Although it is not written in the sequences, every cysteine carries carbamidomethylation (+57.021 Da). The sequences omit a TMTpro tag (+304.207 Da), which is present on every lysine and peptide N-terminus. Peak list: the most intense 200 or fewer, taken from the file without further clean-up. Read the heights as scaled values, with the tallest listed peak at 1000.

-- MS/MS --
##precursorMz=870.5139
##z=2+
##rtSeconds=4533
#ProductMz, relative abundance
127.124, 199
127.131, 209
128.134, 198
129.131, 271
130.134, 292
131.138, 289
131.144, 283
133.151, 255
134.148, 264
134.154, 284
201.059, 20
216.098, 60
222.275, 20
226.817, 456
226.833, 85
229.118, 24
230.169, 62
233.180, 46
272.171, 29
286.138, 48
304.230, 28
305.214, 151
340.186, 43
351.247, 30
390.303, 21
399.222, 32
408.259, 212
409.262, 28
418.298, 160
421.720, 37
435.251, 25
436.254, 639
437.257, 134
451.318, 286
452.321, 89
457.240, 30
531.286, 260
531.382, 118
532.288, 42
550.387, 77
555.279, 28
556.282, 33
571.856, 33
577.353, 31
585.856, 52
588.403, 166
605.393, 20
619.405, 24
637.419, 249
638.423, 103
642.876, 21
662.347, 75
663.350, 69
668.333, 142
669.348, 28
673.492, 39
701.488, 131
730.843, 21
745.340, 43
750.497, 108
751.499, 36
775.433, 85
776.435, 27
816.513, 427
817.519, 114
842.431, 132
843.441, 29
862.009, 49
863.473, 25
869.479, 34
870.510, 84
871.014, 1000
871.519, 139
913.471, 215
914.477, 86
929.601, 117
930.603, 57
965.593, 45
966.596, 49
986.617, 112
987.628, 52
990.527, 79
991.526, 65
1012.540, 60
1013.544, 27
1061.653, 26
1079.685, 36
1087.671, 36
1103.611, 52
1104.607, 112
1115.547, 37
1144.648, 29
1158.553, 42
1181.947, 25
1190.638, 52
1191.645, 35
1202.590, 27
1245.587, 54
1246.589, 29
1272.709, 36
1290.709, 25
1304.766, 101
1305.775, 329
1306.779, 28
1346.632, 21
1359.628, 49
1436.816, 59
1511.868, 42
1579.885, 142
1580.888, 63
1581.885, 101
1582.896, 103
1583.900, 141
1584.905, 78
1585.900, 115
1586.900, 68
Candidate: MPELSQISVK, 99%
Mods: only the fixed ones | Calculated mass: 1739.0148 Da | Share of listed intensity explained: 44% | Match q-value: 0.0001 | Observed mass: 1739.013 Da | Residues whose order the peaks leave open: P2-E3, S5-Q6
Fragment annotation: 127.124 (reporter ion), 127.131 (reporter ion), 128.134 (reporter ion), 129.131 (reporter ion), 130.134 (reporter ion), 131.138 (reporter ion), 131.144 (reporter ion), 133.151 (reporter ion), 134.148 (reporter ion), 134.154 (reporter ion), 305.214 (tag ion), 340.186 (PEL internal), 408.259 (a1), 409.262 (a1 M+1), 436.254 (b1), 437.257 (b1 M+1), 451.318 (y1), 452.321 (y1 M+1), 550.387 (y2), 555.279 (PELSQ internal), 619.405 (y3-H2O), 637.419 (y3), 638.423 (y3 M+1), 662.347 (b3), 750.497 (y4), 751.499 (y4 M+1), 775.433 (b4), 776.435 (b4 M+1), 870.510 (prec²⁺), 965.593 (y6), 966.596 (y6 M+1), 990.527 (b6), 991.526 (b6 M+1), 1061.653 (y7-NH3), 1103.611 (b7), 1190.638 (b8), 1191.645 (b8 M+1), 1304.766 (y9)

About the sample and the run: Sampled organism(s): Bdellovibrio bacteriovorus HD100. Recorded for this sample: strain: HD100 and K-12 MG1655; material: cell pellet; genotype: wild type; medium: Ca/HEPES buffer. The proteins were cleaved with trypsin. Instrument: Orbitrap Fusion Lumos.